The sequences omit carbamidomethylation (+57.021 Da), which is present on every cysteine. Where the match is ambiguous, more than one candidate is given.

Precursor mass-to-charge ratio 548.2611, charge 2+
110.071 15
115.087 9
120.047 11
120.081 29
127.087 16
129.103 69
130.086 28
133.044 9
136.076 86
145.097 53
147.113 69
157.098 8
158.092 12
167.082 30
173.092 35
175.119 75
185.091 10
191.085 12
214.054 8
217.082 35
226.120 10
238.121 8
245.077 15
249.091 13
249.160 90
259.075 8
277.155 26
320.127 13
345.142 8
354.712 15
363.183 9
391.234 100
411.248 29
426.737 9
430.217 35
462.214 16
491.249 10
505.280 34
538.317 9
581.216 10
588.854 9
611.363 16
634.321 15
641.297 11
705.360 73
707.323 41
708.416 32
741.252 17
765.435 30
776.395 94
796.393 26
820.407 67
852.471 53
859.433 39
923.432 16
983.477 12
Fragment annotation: 147.113 is y1+ +K, 391.234 is y3+ +PF, 505.280 is y4+ +N, 634.321 is y5+ +E, 705.360 is y6+ +A, 776.395 is y7+ +A, 923.432 is y8+ +M[Oxidation], 173.092 is b2+ +AT, 320.127 is b3+ +M[Oxidation], 129.103 is y1-H2O+, 130.086 is y1-NH3+, 277.155 is y2-NH3+, 859.433 is y8-CH4SO+, 145.097 is a2+, 120.081 is F immonium
Peptide candidates:
* ATM[Oxidation]AAENPFK [99%]
Molecular formula: C47H74N12O16S | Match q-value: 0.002 | Measured neutral mass: 1094.508 Da | Order taken from the database: A1-T2, P8-F9

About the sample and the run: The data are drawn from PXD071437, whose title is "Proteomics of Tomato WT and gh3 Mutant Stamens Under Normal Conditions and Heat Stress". Sample organism: Solanum lycopersicum. Sample conditions: strain: Micro-Tom; material: stamens from 10 mm floral buds. Enzyme used for proteolysis: trypsin. Spectra were acquired on Q Exactive.